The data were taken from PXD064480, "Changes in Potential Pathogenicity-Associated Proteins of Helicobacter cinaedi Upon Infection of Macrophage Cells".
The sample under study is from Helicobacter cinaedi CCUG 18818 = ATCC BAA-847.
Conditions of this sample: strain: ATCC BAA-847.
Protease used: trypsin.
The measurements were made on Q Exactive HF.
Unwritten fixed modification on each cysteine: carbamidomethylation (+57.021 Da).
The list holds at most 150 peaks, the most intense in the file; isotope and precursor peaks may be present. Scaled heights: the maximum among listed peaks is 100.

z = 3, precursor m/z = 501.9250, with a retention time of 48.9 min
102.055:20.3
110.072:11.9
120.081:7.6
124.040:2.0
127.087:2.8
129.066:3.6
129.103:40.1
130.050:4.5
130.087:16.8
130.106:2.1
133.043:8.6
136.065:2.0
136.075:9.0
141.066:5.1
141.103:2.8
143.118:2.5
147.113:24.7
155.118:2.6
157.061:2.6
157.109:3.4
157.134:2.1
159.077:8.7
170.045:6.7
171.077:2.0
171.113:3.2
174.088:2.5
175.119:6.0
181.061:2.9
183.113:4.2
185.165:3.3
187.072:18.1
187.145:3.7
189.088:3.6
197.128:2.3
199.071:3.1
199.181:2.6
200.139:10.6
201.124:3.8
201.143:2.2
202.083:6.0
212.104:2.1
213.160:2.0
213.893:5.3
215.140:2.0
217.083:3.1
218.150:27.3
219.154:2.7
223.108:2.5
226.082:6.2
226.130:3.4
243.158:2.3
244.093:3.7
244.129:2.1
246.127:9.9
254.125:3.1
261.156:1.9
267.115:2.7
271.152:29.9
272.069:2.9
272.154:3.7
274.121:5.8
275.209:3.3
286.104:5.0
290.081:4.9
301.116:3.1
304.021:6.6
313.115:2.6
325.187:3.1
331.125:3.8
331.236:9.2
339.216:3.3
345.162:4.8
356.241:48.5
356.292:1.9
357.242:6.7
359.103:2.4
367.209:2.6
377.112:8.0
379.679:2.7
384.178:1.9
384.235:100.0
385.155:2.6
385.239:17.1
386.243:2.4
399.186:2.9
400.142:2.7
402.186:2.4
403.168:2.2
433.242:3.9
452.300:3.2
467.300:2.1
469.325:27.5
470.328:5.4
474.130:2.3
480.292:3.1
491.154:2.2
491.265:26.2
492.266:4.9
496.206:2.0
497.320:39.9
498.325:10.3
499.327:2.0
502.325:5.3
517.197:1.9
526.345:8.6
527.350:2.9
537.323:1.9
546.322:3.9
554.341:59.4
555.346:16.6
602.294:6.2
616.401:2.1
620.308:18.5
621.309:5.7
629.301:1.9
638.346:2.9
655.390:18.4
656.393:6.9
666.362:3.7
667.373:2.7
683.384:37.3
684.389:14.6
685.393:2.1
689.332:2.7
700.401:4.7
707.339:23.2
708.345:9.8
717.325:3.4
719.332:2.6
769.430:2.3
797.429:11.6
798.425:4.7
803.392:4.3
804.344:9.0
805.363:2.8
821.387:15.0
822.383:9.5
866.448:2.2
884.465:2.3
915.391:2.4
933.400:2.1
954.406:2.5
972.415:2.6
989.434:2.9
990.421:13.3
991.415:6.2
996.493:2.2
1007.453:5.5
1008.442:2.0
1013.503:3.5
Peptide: RNLLGENSECIAK
Estimated confidence: 99%
Mods: only the fixed ones
Theoretical neutral mass: 1502.7511 Da
Precursor mass error: +1.4 ppm
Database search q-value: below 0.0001
Residues the ladder does not order: R1-N2
Assignments: 102.055 imm(E), 129.103 y1-H2O, 130.087 y1-NH3, 130.106 y1-H2O iso1, 133.043 imm(C(cam)), 143.118 int LG-CO, 147.113 y1, 159.077 int GE-CO, 171.113 int LG, 174.088 int NS-CO, 187.072 int GE, 189.088 int SE-CO, 199.071 int SE-H2O, 200.139 y2-H2O, 201.124 y2-NH3, 201.143 y2-H2O iso1, 202.083 int NS, 217.083 int SE, 218.150 y2, 219.154 y2 iso1, 226.082 int EN-H2O, 243.158 a2, 244.093 int EN, 246.127 int CI-CO, 254.125 b2-NH3, 271.152 b2, 272.069 int EC-H2O, 272.154 b2 iso1, 274.121 int CI, 290.081 int EC, 301.116 int GEN, 313.115 int ENS-H2O, 331.125 int ENS, 331.236 y3, 345.162 int CIA, 356.241 a3, 357.242 a3 iso1, 359.103 int SEC-H2O, 367.209 b3-NH3, 377.112 int SEC, 384.235 b3, 385.155 int ECI-H2O, 385.239 b3 iso1, 386.243 b3 iso2, 402.186 y7-H2O^2, 403.168 int ECI, 469.325 a4, 470.328 a4 iso1, 480.292 b4-NH3, 491.154 int NSEC, 491.265 y4, 492.266 y4 iso1, 497.320 b4, 498.325 b4 iso1, 499.327 b4 iso2, 526.345 a5, 527.350 a5 iso1, 554.341 b5, 555.346 b5 iso1, 602.294 y5-H2O, 620.308 y5, 621.309 y5 iso1, 655.390 a6, 656.393 a6 iso1, 666.362 b6-NH3, 683.384 b6, 684.389 b6 iso1, 685.393 b6 iso2, 689.332 y6-H2O, 707.339 y6, 708.345 y6 iso1, 769.430 a7, 797.429 b7, 798.425 b7 iso1, 821.387 y7, 822.383 y7 iso1, 866.448 b8-H2O, 884.465 b8, 933.400 y8-NH3, 989.434 y9-H2O, 990.421 y9-NH3, 1007.453 y9, 1013.503 b9